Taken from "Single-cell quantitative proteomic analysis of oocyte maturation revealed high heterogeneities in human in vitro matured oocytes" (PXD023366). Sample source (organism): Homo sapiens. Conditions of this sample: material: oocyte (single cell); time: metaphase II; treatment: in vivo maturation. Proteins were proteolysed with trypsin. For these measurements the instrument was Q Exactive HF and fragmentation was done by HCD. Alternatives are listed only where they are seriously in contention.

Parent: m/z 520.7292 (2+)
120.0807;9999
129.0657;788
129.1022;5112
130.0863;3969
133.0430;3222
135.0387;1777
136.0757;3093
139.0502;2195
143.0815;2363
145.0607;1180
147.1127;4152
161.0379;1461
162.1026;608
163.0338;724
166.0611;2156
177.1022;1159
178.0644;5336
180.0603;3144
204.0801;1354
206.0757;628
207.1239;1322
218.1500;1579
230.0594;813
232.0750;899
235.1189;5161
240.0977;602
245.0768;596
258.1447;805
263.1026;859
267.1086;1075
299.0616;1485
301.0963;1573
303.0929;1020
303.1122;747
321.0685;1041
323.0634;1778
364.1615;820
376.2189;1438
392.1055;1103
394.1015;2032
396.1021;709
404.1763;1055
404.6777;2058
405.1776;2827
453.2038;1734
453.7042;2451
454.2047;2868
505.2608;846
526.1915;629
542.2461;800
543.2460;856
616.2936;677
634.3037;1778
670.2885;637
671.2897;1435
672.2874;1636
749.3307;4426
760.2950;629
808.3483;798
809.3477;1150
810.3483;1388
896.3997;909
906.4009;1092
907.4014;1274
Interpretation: SGFDEETQK
Assignment confidence: 99%
Calculated mass: 1039.4458 Da
Protein's organism: Homo sapiens
Neutral mass: 1039.444 Da
Residues whose order the peaks leave open: S1-G2, T7-Q8
Annotated peaks:
120.0807;9999 [immonium F]
129.0657;788 [unassigned]
129.1022;5112 [y1-H2O]
130.0863;3969 [y1-NH3]
133.0430;3222 [unassigned]
135.0387;1777 [unassigned]
136.0757;3093 [unassigned]
139.0502;2195 [unassigned]
143.0815;2363 [unassigned]
145.0607;1180 [b2]
147.1127;4152 [y1]
161.0379;1461 [unassigned]
162.1026;608 [unassigned]
163.0338;724 [unassigned]
166.0611;2156 [unassigned]
177.1022;1159 [unassigned]
178.0644;5336 [unassigned]
180.0603;3144 [unassigned]
204.0801;1354 [unassigned]
206.0757;628 [unassigned]
207.1239;1322 [unassigned]
218.1500;1579 [unassigned]
230.0594;813 [unassigned]
232.0750;899 [unassigned]
235.1189;5161 [unassigned]
240.0977;602 [unassigned]
245.0768;596 [unassigned]
258.1447;805 [y2-NH3]
263.1026;859 [unassigned]
267.1086;1075 [unassigned]
299.0616;1485 [unassigned]
301.0963;1573 [unassigned]
303.0929;1020 [unassigned]
303.1122;747 [unassigned]
321.0685;1041 [unassigned]
323.0634;1778 [unassigned]
364.1615;820 [unassigned]
376.2189;1438 [y3]
392.1055;1103 [unassigned]
394.1015;2032 [unassigned]
396.1021;709 [unassigned]
404.1763;1055 [unassigned]
404.6777;2058 [unassigned]
405.1776;2827 [unassigned]
453.2038;1734 [unassigned]
453.7042;2451 [unassigned]
454.2047;2868 [unassigned]
505.2608;846 [y4]
526.1915;629 [unassigned]
542.2461;800 [unassigned]
543.2460;856 [unassigned]
616.2936;677 [y5-H2O]
634.3037;1778 [y5]
670.2885;637 [unassigned]
671.2897;1435 [unassigned]
672.2874;1636 [unassigned]
749.3307;4426 [y6]
760.2950;629 [unassigned]
808.3483;798 [unassigned]
809.3477;1150 [unassigned]
810.3483;1388 [unassigned]
896.3997;909 [y7]
906.4009;1092 [unassigned]
907.4014;1274 [unassigned]